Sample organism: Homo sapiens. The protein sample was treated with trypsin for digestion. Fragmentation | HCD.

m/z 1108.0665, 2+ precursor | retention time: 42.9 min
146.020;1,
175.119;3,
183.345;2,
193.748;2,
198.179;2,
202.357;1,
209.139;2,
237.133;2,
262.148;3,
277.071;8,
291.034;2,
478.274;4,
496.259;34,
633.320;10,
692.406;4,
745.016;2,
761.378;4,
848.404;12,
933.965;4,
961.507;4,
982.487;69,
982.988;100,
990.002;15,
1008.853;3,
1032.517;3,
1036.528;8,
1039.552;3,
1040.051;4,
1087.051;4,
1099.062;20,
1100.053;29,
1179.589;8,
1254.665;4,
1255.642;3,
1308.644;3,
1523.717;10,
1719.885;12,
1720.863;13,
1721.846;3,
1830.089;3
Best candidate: HVIQTLSQEFALSQHPHSR
Estimated confidence: 0.99
Not ruled out: none found
PTMs: none | Chemical formula: C97H151N31O29 | Precursor error: -4.9 ppm | Intensity explained: 44% | Cleavages seen: 14 of 18 | Source protein: Protein VAC14 homolog (VAC14, Q08AM6) | Organism: Homo sapiens | Observed mass: 2214.118 Da
Fragment annotation:
* 496.259 = y4
* 1099.062 = precursor-18^2
* 990.002 = y17^2
* 1720.863 = y15-17
* 1719.885 = b15
* 848.404 = y7
* 633.320 = y5
* 1523.717 = y13
* 1179.589 = y10
* 1036.528 = b9
* 1040.051 = y18^2 13C
* 1254.665 = b11
* 478.274 = b4
* 961.507 = y8
* 692.406 = b6
* 761.378 = y6
* 1308.644 = y11
* 262.148 = y2
* 1032.517 = y9
* 175.119 = y1
* 1039.552 = y18^2
* 237.133 = b2
* 209.139 = a2